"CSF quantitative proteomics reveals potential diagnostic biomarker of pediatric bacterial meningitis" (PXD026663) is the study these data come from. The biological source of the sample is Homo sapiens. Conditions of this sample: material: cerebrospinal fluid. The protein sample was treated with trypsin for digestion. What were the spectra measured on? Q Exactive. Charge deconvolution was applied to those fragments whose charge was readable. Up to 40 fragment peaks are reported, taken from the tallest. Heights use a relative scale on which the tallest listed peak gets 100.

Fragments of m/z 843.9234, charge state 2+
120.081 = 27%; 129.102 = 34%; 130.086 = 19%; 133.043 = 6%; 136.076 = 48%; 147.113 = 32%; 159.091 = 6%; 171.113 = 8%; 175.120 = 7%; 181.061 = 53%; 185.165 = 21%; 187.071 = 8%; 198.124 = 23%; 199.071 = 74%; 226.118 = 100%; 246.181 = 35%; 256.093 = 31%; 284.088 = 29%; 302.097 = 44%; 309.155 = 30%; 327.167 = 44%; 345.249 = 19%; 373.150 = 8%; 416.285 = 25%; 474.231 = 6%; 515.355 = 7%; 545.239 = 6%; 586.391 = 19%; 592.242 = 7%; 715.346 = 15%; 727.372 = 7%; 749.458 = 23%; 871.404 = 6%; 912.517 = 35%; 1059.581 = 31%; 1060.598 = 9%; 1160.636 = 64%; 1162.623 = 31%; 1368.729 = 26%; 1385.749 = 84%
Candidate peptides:
- [+57.0215]-EDPQTFYYAVAVVK [possible]
- E[+57.0215]DPQTFYYAVAVVK [unlikely]
- ED[+57.0215]PQTFYYAVAVVK [unlikely]
The site of the modification is ambiguous.
Assignments (top candidate): 120.08 is imm(F), 129.10 is y(1)-H2O, 130.09 is y(1)-NH3, 136.08 is imm(Y), 147.11 is y(1), 171.11 is internal-AV, 187.07 is b(1), 198.12 is internal-PQ-CO, 226.12 is internal-PQ, 246.18 is y(2), 284.09 is b(2)-H2O, 302.10 is b(2), 309.16 is internal-PQT-H2O, 327.17 is internal-PQT, 345.25 is y(3), 416.29 is y(4), 474.23 is internal-PQTF, 515.36 is y(5), 545.24 is internal-FYYA, 586.39 is y(6), 749.46 is y(7), 912.52 is y(8), 1059.58 is y(9), 1160.64 is y(10), 1368.73 is y(12)-NH3, 1385.75 is y(12)